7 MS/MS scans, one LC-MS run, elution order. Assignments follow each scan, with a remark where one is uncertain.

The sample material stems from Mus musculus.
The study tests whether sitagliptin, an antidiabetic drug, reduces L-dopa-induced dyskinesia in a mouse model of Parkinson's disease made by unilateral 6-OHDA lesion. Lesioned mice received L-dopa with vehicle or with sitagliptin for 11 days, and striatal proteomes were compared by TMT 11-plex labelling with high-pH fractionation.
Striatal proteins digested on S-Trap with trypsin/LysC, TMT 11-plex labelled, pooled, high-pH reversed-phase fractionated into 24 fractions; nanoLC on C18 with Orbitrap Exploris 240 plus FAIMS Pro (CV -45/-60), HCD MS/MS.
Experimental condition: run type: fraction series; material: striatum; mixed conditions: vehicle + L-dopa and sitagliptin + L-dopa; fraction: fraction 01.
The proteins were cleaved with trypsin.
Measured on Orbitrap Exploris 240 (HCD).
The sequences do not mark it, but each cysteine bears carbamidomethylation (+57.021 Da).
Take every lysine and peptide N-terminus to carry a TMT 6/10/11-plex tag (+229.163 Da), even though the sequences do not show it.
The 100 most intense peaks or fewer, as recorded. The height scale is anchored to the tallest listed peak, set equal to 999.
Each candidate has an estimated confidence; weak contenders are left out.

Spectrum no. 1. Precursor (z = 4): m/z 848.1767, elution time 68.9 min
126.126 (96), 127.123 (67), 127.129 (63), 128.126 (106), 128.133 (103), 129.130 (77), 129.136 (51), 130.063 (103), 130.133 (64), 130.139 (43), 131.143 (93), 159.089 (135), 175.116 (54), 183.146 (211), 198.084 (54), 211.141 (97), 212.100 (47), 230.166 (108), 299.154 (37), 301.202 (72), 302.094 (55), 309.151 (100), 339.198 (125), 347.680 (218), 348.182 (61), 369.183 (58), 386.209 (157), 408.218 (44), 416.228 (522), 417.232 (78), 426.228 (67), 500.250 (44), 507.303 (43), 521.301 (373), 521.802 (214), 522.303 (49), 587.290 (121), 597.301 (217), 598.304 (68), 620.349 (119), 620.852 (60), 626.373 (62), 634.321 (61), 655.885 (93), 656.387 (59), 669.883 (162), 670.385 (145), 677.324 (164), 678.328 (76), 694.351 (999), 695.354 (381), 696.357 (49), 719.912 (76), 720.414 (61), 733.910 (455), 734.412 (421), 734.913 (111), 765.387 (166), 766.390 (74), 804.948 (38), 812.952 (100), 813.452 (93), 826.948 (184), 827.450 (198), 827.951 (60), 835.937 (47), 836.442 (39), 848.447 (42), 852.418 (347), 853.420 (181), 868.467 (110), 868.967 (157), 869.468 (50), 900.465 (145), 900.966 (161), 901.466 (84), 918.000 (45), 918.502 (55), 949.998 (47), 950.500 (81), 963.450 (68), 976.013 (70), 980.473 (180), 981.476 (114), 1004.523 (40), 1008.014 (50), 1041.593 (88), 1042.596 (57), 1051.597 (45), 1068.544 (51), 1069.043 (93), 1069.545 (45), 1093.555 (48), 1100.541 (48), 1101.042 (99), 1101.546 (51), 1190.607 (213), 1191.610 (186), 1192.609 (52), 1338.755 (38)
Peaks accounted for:
- y1 +R, 175.116
- y3 +PN, 386.209
- y4 +N, 500.250
- y5 +P, 597.301
- y5^2, 299.154
- y6 +P, 694.351
- y6^2, 347.680
- y7 +A, 765.387
- y8 +S, 852.418
- y9 +Q, 980.473
- y10 +L, 1093.555
- y11 +P, 1190.607
- b1 +A, 301.202
- b2 +N(deam), 416.228
- b4 +GN, 587.290
- b6 +PK, 1041.593
- b6^2, 521.301
- b8^2 +PT, 620.349
- b9 +V, 1338.755
- b9^2, 669.883
- b10^2 +Q, 733.910
- b11^2 +W, 826.948
- b12^2 +M(ox), 900.465
- b13^2 +V, 949.998
- b16^2 +N(deam)GE, 1100.541
- y3-17, 369.183
- y6-17, 677.324
- y9-17, 963.450
- PL-28 internal, 183.146
- PL internal, 211.141
- NP internal, 212.100
- N(deam)GE internal, 302.094
- PPN internal, 309.151
- PLQ internal, 339.198
- PTVQ internal, 426.228
- GNPK internal, 626.373
- imm W, 159.089
- whole tag, 230.166
- reporter, 126.126
- reporter, 127.123
- reporter, 127.129
- reporter, 128.126
- reporter, 128.133
- reporter, 129.130
- reporter, 129.136
- reporter, 130.133
- reporter, 130.139
- reporter, 131.143
- y6^2 M+1, 348.182
- b2 M+1, 417.232
- b6^2 M+1, 521.802
- b6^2 M+2, 522.303
- y5 M+1, 598.304
- b8^2 M+1, 620.852
- b9^2 M+1, 670.385
- y6-17 M+1, 678.328
- y6 M+1, 695.354
- y6 M+2, 696.357
- b10^2 M+1, 734.412
- b10^2 M+2, 734.913
- y7 M+1, 766.390
- b11^2 M+1, 827.450
- b11^2 M+2, 827.951
- y8 M+1, 853.420
- b12^2 M+1, 900.966
- b12^2 M+2, 901.466
- b13^2 M+1, 950.500
- y9 M+1, 981.476
- b6 M+1, 1042.596
- b16^2 M+1, 1101.042
- b16^2 M+2, 1101.546
- y11 M+1, 1191.610
- y11 M+2, 1192.609
Candidates, best first:
1. AN(deam)GNPKPTVQWM(ox)VN(deam)GEPLQSAPPNPNR [98%]
Theoretical neutral mass: 3388.7240 Da; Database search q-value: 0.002; Neutral mass: 3388.678 Da; Order not fixed by the main ion series: G3-N4, P5-K6, P7-T8, N14-E16, P25-N26

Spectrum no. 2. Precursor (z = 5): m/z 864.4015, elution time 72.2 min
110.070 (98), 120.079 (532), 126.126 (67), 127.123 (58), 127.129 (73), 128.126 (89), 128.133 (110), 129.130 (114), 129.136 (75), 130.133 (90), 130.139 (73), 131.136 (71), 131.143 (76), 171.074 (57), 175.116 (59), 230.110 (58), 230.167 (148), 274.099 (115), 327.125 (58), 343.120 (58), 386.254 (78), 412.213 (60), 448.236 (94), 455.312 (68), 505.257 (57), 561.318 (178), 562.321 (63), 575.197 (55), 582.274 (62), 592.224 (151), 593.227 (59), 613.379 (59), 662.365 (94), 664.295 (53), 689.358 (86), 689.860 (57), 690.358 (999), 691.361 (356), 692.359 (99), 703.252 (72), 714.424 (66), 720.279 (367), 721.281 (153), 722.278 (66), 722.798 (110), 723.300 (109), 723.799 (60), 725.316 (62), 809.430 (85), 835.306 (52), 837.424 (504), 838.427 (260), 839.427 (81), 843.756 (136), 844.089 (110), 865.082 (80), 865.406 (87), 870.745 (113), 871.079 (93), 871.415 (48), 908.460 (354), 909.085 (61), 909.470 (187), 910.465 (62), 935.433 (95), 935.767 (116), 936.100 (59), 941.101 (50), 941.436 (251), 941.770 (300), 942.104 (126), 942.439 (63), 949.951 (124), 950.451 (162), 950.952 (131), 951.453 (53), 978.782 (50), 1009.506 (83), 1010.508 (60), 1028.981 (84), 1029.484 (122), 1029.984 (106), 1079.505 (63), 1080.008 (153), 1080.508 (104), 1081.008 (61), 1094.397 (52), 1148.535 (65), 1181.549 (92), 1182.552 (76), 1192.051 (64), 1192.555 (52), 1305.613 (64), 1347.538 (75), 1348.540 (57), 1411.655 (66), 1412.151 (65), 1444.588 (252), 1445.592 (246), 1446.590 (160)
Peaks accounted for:
- y1 +R, 175.116
- y4 +PCC, 592.224
- y5 +Q, 720.279
- y6 +D, 835.306
- y8 +QM, 1094.397
- y11 +PGV, 1347.538
- y12 +P, 1444.588
- y12^2, 722.798
- y14^2 +PK, 949.951
- y16^2 +GT, 1028.981
- y17^2 +T, 1079.505
- y24^3, 941.101
- b2 +MS, 448.236
- b3 +L, 561.318
- b4 +E, 690.358
- b5 +F, 837.424
- b6 +A, 908.460
- b7 +T, 1009.506
- b9 +GD, 1181.549
- y4-17, 575.197
- y5-17, 703.252
- y14-17^2, 941.436
- a4, 662.365
- a5, 809.430
- TQ internal, 230.110
- TGD internal, 274.099
- PN(deam)GG internal, 327.125
- PK internal, 455.312
- GTPK internal, 613.379
- imm H, 110.070
- imm F, 120.079
- whole tag, 230.167
- reporter, 126.126
- reporter, 127.123
- reporter, 127.129
- reporter, 128.126
- reporter, 128.133
- reporter, 129.130
- reporter, 129.136
- reporter, 130.133
- reporter, 130.139
- reporter, 131.136
- reporter, 131.143
- b3 M+1, 562.321
- y4 M+1, 593.227
- b4 M+1, 691.361
- b4 M+2, 692.359
- y5 M+1, 721.281
- y12^2 M+1, 723.300
- y12^2 M+2, 723.799
- b5 M+1, 838.427
- b5 M+2, 839.427
- b6 M+1, 909.470
- y14^2 M+1, 950.451
- y14^2 M+2, 950.952
- y14^2 M+3, 951.453
- b7 M+1, 1010.508
- y16^2 M+1, 1029.484
- y16^2 M+2, 1029.984
- y17^2 M+1, 1080.008
- y17^2 M+2, 1080.508
- y17^2 M+3, 1081.008
- b9 M+1, 1182.552
- y11 M+1, 1348.540
- y12 M+1, 1445.592
- y12 M+2, 1446.590
Candidates, best first:
1. MSLEFATGDSTQPN(deam)GGLSHTGTPKPPGVQMDQPCCR [90%]
Theoretical neutral mass: 4317.0328 Da; Neutral mass: 4316.971 Da; Order not fixed by the main ion series: M1-S2, G8-D9, S10-Q12, P13-H19, G21-T22, P23-K24, P26-V28, Q29-M30, P33-C35

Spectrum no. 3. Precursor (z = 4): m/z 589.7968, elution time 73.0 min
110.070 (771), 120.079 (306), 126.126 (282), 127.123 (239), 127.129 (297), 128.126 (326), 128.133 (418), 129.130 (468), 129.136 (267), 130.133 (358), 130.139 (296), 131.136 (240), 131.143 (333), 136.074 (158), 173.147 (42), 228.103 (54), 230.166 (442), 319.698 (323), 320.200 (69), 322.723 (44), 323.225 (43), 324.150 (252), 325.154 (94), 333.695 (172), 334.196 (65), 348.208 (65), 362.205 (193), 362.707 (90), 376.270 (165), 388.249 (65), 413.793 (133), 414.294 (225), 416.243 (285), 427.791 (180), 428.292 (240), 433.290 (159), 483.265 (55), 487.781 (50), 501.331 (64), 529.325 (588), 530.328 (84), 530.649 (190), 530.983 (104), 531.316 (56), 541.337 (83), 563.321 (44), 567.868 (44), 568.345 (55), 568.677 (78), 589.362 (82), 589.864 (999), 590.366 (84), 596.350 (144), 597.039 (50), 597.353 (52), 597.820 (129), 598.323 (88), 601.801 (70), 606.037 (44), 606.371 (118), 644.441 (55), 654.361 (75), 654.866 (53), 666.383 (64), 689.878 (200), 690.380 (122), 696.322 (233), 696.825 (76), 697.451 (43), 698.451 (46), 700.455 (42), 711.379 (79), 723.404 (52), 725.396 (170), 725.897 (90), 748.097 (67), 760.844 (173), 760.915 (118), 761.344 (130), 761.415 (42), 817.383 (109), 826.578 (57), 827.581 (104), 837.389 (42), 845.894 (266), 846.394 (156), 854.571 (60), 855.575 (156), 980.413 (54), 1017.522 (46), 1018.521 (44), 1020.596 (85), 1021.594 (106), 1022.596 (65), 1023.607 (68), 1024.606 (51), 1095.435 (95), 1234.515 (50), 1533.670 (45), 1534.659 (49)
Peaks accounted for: none
Candidates, best first: unknown
Neutral mass: 2355.158 Da

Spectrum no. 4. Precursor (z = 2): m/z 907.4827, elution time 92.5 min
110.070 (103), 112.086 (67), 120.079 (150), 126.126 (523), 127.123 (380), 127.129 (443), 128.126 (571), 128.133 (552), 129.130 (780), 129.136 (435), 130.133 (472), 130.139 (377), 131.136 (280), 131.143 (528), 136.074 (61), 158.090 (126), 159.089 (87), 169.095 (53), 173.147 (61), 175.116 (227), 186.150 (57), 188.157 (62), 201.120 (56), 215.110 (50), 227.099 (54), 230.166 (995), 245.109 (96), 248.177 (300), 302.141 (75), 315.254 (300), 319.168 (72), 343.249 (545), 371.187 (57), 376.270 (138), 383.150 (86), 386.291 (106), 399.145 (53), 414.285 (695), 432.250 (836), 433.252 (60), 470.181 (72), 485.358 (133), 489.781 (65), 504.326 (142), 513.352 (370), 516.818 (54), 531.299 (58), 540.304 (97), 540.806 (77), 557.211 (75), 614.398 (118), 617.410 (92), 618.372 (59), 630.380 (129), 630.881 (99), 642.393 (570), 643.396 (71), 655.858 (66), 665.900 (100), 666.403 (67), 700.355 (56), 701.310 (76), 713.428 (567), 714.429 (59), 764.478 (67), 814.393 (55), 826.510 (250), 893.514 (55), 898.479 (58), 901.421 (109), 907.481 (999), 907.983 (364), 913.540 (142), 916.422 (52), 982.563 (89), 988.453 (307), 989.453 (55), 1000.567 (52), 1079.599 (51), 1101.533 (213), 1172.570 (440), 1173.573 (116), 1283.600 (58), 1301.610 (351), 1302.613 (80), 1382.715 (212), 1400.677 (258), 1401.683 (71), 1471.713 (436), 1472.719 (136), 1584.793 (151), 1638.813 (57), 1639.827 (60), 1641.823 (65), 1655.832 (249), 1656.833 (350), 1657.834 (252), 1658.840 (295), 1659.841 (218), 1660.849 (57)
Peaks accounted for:
- y1 +R, 175.116
- y3 +SG, 319.168
- y4 +L, 432.250
- y7 +DGD(-h2o), 701.310
- y8 +L, 814.393
- y9 +S, 901.421
- y10 +S, 988.453
- y11 +L, 1101.533
- y12 +A, 1172.570
- y13 +E, 1301.610
- y14 +V, 1400.677
- y15 +A, 1471.713
- b1 +L, 343.249
- b2 +A, 414.285
- b3 +V, 513.352
- b4 +E, 642.393
- b5 +A, 713.428
- b6 +L, 826.510
- b7 +S, 913.540
- b8 +S, 1000.567
- b12, 1382.715
- y1-17, 158.090
- y2-17, 215.110
- y3-17, 302.141
- y13-18, 1283.600
- b8-18, 982.563
- a1, 315.254
- a2, 386.291
- a3, 485.358
- a4, 614.398
- p-18^2, 898.479
- p^2, 907.481
- LS internal, 201.120
- AVEA internal, 371.187
- LDGD(-h2o) internal, 383.150
- imm R-17, 112.086
- whole tag, 230.166
- reporter, 126.126
- reporter, 127.123
- reporter, 127.129
- reporter, 128.126
- reporter, 128.133
- reporter, 129.130
- reporter, 129.136
- reporter, 130.133
- reporter, 130.139
- reporter, 131.136
- reporter, 131.143
- y4 M+1, 433.252
- b4 M+1, 643.396
- b5 M+1, 714.429
- p^2 M+1, 907.983
- y10 M+1, 989.453
- y12 M+1, 1173.573
- y13 M+1, 1302.613
- y14 M+1, 1401.683
- y15 M+1, 1472.719
Candidates, best first:
1. LAVEALSSLDGD(-h2o)LSGR [80%]
2. LAVEALSSLD(-h2o)GDLSGR [10%]
The doubt is over which residue is modified.
Neutral mass: 1812.951 Da

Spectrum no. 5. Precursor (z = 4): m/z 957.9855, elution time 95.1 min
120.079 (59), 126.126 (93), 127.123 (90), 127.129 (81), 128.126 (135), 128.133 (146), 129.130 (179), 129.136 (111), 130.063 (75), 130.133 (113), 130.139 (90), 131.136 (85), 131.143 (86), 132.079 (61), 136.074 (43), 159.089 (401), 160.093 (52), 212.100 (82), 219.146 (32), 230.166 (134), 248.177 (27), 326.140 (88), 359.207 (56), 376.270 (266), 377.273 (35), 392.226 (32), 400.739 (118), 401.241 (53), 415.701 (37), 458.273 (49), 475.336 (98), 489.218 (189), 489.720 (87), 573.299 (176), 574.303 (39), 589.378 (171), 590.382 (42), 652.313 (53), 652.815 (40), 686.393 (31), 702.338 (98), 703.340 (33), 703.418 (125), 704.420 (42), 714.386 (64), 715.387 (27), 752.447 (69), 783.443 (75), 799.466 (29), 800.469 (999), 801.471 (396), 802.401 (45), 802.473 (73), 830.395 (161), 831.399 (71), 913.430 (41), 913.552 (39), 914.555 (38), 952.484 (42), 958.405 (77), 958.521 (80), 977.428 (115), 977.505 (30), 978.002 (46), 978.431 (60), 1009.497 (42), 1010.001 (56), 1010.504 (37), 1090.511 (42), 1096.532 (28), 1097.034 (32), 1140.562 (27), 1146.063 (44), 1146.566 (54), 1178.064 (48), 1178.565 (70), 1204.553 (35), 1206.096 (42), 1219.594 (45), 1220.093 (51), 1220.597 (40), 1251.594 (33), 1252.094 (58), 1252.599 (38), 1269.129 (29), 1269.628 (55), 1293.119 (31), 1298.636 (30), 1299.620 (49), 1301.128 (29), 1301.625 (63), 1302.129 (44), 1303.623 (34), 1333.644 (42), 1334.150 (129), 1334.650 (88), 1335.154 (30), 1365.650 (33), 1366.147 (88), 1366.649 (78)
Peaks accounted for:
- y1 +K, 376.270
- y2 +V, 475.336
- y3 +N, 589.378
- y4 +N, 703.418
- y5 +P, 800.469
- y5^2, 400.739
- y6 +I, 913.552
- b1 +E, 359.207
- b2 +V, 458.273
- b3 +D, 573.299
- b4 +E, 702.338
- b5 +Q, 830.395
- b6 +M(ox), 977.428
- b7 +L, 1090.511
- b8 +N, 1204.553
- b9 +V, 1303.623
- b13^2, 1009.497
- b15^2 +SS, 1096.532
- b16^2 +Y, 1178.064
- b17^2 +F, 1251.594
- b19^2 +VE, 1365.650
- y4-17, 686.393
- y5-17, 783.443
- y5-17^2, 392.226
- b6-64, 913.430
- b8-64, 1140.562
- a5, 802.401
- PN internal, 212.100
- PNN internal, 326.140
- QNKN(deam) internal, 715.387
- imm F, 120.079
- imm Y, 136.074
- imm W, 159.089
- whole tag, 230.166
- reporter, 126.126
- reporter, 127.123
- reporter, 127.129
- reporter, 128.126
- reporter, 128.133
- reporter, 129.130
- reporter, 129.136
- reporter, 130.133
- reporter, 130.139
- reporter, 131.136
- reporter, 131.143
- imm W M+1, 160.093
- y1 M+1, 377.273
- y5^2 M+1, 401.241
- b3 M+1, 574.303
- y3 M+1, 590.382
- b4 M+1, 703.340
- y4 M+1, 704.420
- y5 M+1, 801.471
- y5 M+2, 802.473
- b5 M+1, 831.399
- y6 M+1, 914.555
- b6 M+1, 978.431
- b13^2 M+1, 1010.001
- b13^2 M+2, 1010.504
- b15^2 M+1, 1097.034
- b16^2 M+1, 1178.565
- b17^2 M+1, 1252.094
- b17^2 M+2, 1252.599
- b19^2 M+1, 1366.147
- b19^2 M+2, 1366.649
Candidates, best first:
1. EVDEQM(ox)LNVQNKN(deam)SSYFVEWIPNNVK [50%]
2. EVDEQM(ox)LNVQN(deam)KNSSYFVEWIPNNVK [40%]
3. EVDEQM(ox)LNVQ(deam)NKNSSYFVEWIPNNVK [10%]
The doubt is over which residue is modified.
Neutral mass: 3827.913 Da

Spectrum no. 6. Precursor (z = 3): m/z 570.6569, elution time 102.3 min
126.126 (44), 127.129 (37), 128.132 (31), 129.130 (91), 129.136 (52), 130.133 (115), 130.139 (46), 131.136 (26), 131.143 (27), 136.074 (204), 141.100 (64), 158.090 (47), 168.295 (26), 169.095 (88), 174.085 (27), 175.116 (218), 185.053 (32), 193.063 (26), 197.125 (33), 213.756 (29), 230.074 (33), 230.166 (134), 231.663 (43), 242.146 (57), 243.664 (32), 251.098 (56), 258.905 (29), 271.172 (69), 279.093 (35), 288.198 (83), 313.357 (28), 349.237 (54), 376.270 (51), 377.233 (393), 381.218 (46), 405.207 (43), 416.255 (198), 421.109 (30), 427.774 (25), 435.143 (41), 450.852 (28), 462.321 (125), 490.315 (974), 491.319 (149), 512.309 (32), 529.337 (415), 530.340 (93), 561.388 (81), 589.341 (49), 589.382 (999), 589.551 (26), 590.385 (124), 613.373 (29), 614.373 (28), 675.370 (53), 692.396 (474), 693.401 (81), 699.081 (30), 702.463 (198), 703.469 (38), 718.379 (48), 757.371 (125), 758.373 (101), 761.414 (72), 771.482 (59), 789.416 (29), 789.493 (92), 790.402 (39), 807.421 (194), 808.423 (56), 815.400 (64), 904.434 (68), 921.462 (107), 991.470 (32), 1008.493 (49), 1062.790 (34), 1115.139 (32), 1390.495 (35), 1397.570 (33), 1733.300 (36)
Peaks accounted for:
- y1 +R, 175.116
- y2 +I, 288.198
- y3 +Q, 416.255
- y4 +L, 529.337
- y5 +Y, 692.396
- y6 +N(deam), 807.421
- y7 +N, 921.462
- y8 +S, 1008.493
- b1 +F, 377.233
- b2 +I, 490.315
- b3 +V, 589.382
- b4 +L, 702.463
- b5 +S, 789.493
- y1-17, 158.090
- y2-17, 271.172
- y4-17, 512.309
- y5-17, 675.370
- y6-17, 790.402
- y7-17, 904.434
- y8-17, 991.470
- b5-18, 771.482
- a1, 349.237
- a2, 462.321
- a3, 561.388
- NN(deam) internal, 230.074
- LQ internal, 242.146
- N(deam)Y-28 internal, 251.098
- N(deam)Y internal, 279.093
- YLQ internal, 405.207
- imm Y, 136.074
- whole tag, 230.166
- reporter, 126.126
- reporter, 127.129
- reporter, 128.132
- reporter, 129.130
- reporter, 129.136
- reporter, 130.133
- reporter, 130.139
- reporter, 131.136
- reporter, 131.143
- b2 M+1, 491.319
- y4 M+1, 530.340
- b3 M+1, 590.385
- y5 M+1, 693.401
- b4 M+1, 703.469
- y6 M+1, 808.423
Candidates, best first:
1. FIVLSNN(deam)YLQIR [99%]
Theoretical neutral mass: 1708.9715 Da; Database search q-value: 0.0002; Neutral mass: 1708.949 Da; Order not fixed by the main ion series: none

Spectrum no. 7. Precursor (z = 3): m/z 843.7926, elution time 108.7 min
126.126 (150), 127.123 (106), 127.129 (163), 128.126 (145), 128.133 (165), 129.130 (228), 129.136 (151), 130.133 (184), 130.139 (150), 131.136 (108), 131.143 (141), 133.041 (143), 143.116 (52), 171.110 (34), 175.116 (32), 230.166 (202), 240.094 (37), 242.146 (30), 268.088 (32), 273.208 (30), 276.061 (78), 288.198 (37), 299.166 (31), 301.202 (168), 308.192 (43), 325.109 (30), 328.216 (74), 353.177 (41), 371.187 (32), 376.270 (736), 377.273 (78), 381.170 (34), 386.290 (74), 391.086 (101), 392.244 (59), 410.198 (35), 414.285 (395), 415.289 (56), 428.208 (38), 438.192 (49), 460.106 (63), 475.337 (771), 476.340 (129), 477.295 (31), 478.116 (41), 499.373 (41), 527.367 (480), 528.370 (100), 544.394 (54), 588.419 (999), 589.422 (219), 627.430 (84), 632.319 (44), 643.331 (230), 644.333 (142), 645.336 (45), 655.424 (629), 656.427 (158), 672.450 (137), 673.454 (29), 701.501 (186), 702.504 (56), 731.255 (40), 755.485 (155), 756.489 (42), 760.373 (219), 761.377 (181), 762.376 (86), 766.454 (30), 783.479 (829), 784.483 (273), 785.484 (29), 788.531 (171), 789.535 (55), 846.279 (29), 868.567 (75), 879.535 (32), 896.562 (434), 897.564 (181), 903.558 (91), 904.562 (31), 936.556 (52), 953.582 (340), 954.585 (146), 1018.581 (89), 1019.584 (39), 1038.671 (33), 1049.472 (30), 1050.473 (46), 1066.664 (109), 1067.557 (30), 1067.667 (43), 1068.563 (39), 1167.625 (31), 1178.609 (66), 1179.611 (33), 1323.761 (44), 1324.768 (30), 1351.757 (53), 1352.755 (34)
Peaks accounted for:
- y1 +K, 376.270
- y2 +V, 475.337
- y3 +L, 588.419
- y4 +I, 701.501
- y5 +S, 788.531
- y6 +D, 903.558
- y7 +D, 1018.581
- y8 +C, 1178.609
- b1 +A, 301.202
- b2 +I, 414.285
- b3 +L, 527.367
- b4 +Q, 655.424
- b5 +Q, 783.479
- b6 +L, 896.562
- b7 +G, 953.582
- b8 +L, 1066.664
- b11 +N(-nh3)ST, 1351.757
- b5-17, 766.454
- b6-17, 879.535
- b7-17, 936.556
- a1, 273.208
- a2, 386.290
- a3, 499.373
- a4, 627.430
- a5, 755.485
- a6, 868.567
- a8, 1038.671
- a11, 1323.761
- LG-28 internal, 143.116
- LG internal, 171.110
- LQ internal, 242.146
- CD internal, 276.061
- QLG internal, 299.166
- CDD internal, 391.086
- CDDS internal, 478.116
- imm C(cam), 133.041
- whole tag, 230.166
- reporter, 126.126
- reporter, 127.123
- reporter, 127.129
- reporter, 128.126
- reporter, 128.133
- reporter, 129.130
- reporter, 129.136
- reporter, 130.133
- reporter, 130.139
- reporter, 131.136
- reporter, 131.143
- y1 M+1, 377.273
- b2 M+1, 415.289
- y2 M+1, 476.340
- b3 M+1, 528.370
- y3 M+1, 589.422
- b4 M+1, 656.427
- y4 M+1, 702.504
- a5 M+1, 756.489
- b5 M+1, 784.483
- b5 M+2, 785.484
- y5 M+1, 789.535
- b6 M+1, 897.564
- y6 M+1, 904.562
- b7 M+1, 954.585
- y7 M+1, 1019.584
- b8 M+1, 1067.667
- y8 M+1, 1179.611
- a11 M+1, 1324.768
- b11 M+1, 1352.755
Candidates, best first:
1. AILQQLGLN(-nh3)STCDDSILVK [70%]
2. anything else [30%]
Neutral mass: 2528.356 Da